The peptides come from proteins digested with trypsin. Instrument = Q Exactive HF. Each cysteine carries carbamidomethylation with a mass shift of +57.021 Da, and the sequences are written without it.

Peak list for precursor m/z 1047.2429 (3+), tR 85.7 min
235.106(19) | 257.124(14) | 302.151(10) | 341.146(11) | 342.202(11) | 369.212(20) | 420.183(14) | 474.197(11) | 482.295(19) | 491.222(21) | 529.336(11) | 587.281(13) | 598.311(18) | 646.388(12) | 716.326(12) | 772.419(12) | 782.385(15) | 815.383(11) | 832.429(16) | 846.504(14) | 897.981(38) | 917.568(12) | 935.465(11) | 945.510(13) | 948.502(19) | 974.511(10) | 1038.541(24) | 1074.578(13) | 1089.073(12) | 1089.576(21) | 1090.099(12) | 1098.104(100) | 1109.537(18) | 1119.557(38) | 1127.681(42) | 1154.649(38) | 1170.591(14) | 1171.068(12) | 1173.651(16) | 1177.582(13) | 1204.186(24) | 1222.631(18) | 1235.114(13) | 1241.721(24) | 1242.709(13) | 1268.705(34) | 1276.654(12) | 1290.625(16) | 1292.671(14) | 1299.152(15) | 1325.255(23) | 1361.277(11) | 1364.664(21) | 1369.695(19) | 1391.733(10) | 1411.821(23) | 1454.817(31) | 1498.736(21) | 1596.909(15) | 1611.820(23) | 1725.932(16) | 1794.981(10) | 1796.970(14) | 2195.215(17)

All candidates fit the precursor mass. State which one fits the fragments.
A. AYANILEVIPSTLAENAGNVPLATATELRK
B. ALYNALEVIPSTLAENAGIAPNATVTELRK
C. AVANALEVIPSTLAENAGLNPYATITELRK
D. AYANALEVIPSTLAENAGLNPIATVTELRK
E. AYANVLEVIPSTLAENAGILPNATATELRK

AYANALEVIPSTLAENAGLNPIATVTELRK, listed as D. Series b and y, matched ions: 3 for A, 2 for B, 1 for C, 19 for D and 4 for E.

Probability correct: 99%
Peaks accounted for:
646.388,y5
846.504,y7
1127.681,y10
1241.721,y11
1411.821,y13
1596.909,y15
1725.932,y16
1796.970,y17
2195.215,y21
1098.104,y21++
1154.649,y22++
1204.186,y23++
1268.705,y24++
1325.255,y25++
235.106,b2
420.183,b4
491.222,b5
832.429,b8
945.510,b9
1089.576,y21-NH3++
474.197,b5-NH3
587.281,b6-NH3
716.326,b7-NH3
815.383,b8-NH3
257.124,internal ANA
342.202,internal LEV
482.295,internal PIATV